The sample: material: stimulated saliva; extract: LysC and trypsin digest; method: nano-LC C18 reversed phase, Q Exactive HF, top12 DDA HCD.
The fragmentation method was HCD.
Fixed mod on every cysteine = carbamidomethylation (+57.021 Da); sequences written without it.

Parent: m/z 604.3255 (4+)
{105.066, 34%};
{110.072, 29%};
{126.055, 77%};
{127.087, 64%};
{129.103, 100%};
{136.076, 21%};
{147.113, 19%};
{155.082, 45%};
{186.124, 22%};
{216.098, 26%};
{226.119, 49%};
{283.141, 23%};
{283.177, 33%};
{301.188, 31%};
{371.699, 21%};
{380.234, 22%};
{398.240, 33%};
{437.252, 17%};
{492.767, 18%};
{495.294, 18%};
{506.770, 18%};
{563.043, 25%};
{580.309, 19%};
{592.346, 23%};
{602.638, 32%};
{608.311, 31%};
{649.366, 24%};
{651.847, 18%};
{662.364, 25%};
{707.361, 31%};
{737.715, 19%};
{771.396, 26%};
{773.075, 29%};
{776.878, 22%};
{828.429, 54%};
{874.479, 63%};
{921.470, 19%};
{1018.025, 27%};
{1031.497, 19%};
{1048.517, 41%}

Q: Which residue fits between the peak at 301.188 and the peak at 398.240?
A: The peaks are 97.052 apart, matching proline (P) with residue mass 97.053.

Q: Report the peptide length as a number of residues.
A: 24 residues long.

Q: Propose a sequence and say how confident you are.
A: PPGKPQGPPQQEGNKPQGPPPPGK
Match probability: 90%

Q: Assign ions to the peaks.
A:
  127.087 internal-PG-CO
  129.103 y1-H2O
  147.113 y1
  155.082 internal-PG
  186.124 y2-H2O
  226.119 internal-PQ
  283.141 internal-PQG
  283.177 y3-H2O
  301.188 y3
  371.699 b8-NH3²⁺
  398.240 y4
  492.767 b10²⁺
  495.294 y5
  592.346 y6
  608.311 b18³⁺
  649.366 y7
  651.847 y13²⁺
  662.364 b7
  707.361 y14-NH3²⁺
  737.715 b22³⁺
  771.396 y15-NH3²⁺
  773.075 y23³⁺
  828.429 y16²⁺
  874.479 y9
  1018.025 y20²⁺

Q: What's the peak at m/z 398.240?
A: m/z: 398.240 | Ion: y4 | Description: the last 4 residues (PPGK), charge 1+

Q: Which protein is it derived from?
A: Basic salivary proline-rich protein 4 (PRB4, P10163), residues 242 to 265.

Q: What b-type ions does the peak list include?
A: b7, b10, b18 and b22.

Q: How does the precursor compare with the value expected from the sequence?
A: The calculated m/z equals 604.3198; accordingly, the error equals +9.4 ppm.